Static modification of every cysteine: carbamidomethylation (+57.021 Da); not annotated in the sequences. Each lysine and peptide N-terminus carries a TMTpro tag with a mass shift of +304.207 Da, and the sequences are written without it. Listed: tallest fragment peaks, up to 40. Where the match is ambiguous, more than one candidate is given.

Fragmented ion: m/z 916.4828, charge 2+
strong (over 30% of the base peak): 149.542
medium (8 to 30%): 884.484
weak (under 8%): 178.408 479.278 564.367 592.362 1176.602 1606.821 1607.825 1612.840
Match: SSIPLM[+15.9949]GFEFEVR
How sure: tentative
Fragment annotation:
479.28 b2
564.37 a3
592.36 b3
884.48 parent-CH4SO++
1176.60 y10-CH4SO

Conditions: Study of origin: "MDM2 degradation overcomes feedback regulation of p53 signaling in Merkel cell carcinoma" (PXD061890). Organism: Homo sapiens. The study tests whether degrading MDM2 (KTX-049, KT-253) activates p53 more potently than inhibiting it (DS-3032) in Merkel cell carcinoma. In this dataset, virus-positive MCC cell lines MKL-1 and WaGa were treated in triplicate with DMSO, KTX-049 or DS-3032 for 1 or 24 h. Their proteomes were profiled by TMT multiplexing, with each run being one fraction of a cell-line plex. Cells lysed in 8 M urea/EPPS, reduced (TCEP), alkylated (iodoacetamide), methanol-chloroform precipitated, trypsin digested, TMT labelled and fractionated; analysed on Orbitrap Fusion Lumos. The protease here was trypsin. Instrument: Orbitrap Fusion Lumos, HCD.